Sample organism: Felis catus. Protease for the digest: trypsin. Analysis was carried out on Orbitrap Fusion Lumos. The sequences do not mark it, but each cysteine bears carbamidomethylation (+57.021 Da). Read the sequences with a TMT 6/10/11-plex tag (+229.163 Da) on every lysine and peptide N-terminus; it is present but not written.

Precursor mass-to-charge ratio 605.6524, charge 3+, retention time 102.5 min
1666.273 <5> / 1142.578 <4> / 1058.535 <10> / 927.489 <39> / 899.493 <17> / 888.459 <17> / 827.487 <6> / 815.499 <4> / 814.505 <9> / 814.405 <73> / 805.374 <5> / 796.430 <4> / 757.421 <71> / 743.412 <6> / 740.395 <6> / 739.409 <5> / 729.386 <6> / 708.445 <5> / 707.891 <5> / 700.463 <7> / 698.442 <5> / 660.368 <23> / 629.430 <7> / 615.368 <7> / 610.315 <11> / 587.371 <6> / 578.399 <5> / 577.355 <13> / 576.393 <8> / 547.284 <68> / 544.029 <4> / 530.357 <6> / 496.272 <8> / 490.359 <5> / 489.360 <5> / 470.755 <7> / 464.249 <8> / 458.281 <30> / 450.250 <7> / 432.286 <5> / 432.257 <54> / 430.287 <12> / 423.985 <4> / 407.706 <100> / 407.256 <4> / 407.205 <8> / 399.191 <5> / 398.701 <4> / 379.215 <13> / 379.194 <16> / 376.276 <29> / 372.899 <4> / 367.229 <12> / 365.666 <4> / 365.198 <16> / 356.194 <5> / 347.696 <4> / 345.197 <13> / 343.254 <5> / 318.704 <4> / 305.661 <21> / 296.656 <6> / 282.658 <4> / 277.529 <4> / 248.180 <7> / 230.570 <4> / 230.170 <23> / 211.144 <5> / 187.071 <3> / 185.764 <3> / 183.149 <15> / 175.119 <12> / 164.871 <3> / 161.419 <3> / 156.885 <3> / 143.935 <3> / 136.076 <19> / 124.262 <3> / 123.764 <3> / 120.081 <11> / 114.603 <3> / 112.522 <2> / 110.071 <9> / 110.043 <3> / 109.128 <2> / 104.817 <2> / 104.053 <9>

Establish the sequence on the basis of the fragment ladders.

Taking the precursor at m/z 605.6524 with its charge of 3+, we get a neutral mass of 1813.935 Da.

The y ions, taken from the C-terminus, build up from water plus a proton (19.018):
y1 175.119: +156.101 = R
y 432.257: +257.138 = a mass that would fit R + T
y 547.284: +115.027 = tentatively D
y 660.368: +113.084 = L/I
y 757.421: +97.053 = P
y 888.459: +131.038 = M
Gap from the last y ion to MH+: 926.48 = an unassigned stretch

Starting from a proton (1.007), the b series reads from the N-terminus:
b1 367.229: +366.222 = H with the terminal +229.16
b2 496.272: +129.043 = E
b3 610.315: +114.043 = N
b5 814.405: +204.090 = a mass that would fit F + G
b6 927.489: +113.084 = L/I
b7 1058.535: +131.046 = M

These singly charged ions give only part of the sequence: HEN[204.090]LMPL[115.027][257.138]R. I and L are not distinguished.

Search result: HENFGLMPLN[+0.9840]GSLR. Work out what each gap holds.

FG weighs 204.090, for the gap of 204.090.
N[+0.9840] weighs 115.027, for the gap of 115.027.
GSL weighs 257.138, for the gap of 257.138.
Calculated mass 1813.935 Da; observed 1813.935 Da.

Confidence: 0.99
Marked peaks:
407.706,b5++
814.405,b5
757.421,y7
547.284,y5
432.257,y4
927.489,b6
230.170,tag ion
660.368,y6
305.661,b3++
899.493,a6
888.459,y8
379.194,b4++
183.149,int PL-CO
379.215,y7++
175.119,y1
367.229,b1
610.315,b3
120.081,F immonium
1058.535,b7
110.071,H immonium
104.053,M immonium
464.249,b6++
496.272,b2
740.395,y7-NH3
296.656,b3-H2O++
399.191,b5-NH3++
739.409,y7-H2O
211.144,int PL
398.701,b5-H2O++